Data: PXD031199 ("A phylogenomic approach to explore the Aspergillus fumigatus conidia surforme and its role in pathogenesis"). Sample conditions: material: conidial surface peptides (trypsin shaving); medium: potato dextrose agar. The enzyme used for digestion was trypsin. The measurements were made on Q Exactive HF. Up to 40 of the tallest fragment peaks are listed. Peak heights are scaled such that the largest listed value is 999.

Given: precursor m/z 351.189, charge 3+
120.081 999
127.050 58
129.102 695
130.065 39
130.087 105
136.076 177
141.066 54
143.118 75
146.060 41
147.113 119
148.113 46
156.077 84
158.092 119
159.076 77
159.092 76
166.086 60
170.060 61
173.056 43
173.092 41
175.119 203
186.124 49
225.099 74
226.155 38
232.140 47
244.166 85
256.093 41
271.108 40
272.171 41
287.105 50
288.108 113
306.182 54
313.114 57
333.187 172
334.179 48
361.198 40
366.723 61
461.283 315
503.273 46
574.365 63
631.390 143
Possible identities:
* FGDTGIKTGR, 99%
Formula: C45H74N14O15
Monoisotopic mass: 1050.5458 Da
Intensity explained: 48%
Bonds covered: 7 of 9
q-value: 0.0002
Residues whose order the peaks leave open: F1-D3
Fragment ions: y1 175.12, y2 232.14, y3 333.19, y4 461.28, y5 574.37, y6 631.39, y7++ 366.72, y1-NH3 158.09, TG-H2O internal 141.07, TG internal 159.08, GD internal 173.06, imm. F 120.08